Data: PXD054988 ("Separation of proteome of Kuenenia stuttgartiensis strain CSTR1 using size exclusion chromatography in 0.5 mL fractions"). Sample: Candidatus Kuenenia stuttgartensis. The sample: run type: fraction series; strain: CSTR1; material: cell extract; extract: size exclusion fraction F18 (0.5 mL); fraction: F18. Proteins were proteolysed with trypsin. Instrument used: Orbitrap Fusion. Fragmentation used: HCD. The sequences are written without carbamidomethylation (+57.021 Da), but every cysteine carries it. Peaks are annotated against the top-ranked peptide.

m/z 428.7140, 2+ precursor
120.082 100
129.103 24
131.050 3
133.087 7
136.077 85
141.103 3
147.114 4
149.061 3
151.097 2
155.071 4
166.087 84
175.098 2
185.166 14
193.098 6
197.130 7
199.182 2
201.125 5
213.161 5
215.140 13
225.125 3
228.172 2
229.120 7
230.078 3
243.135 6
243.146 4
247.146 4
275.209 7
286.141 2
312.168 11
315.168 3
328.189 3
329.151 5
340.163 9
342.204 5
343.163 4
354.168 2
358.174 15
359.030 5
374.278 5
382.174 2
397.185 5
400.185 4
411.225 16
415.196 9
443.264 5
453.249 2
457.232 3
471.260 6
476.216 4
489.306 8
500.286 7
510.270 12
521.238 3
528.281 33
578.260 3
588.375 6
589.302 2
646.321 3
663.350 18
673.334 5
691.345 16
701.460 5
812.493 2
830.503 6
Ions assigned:
- 166.087: y1 +F
- 329.151: y2 +Y
- 243.146: b3 +KGG
- 358.174: b4 +D
- 471.260: b5 +L
- 528.281: b6 +G
- 691.345: b7 +Y
- 340.163: b4-H2O
- 453.249: b5-H2O
- 510.270: b6-H2O
- 673.334: b7-H2O
- 443.264: a5
- 500.286: a6
- 663.350: a7
- 201.125: int DL-CO
- 229.120: int DL
- 230.078: int GGD
- 286.141: int GDL
- 343.163: int GGDL
- 120.082: imm(F)
- 136.077: imm(Y)
Rank 1: KGGDLGYF, confident, 98%
Modified residues: none
Molecular formula: C40H57N9O12
Calculated mass: 855.4127 Da
Intensity explained: 64%
Bond coverage: 5 of 7
Organism: Kuenenia stuttgartiensis
Neutral mass: 855.413 Da
Cleavage: one end was not made by the enzyme
Residues the ladder does not order: K1-G3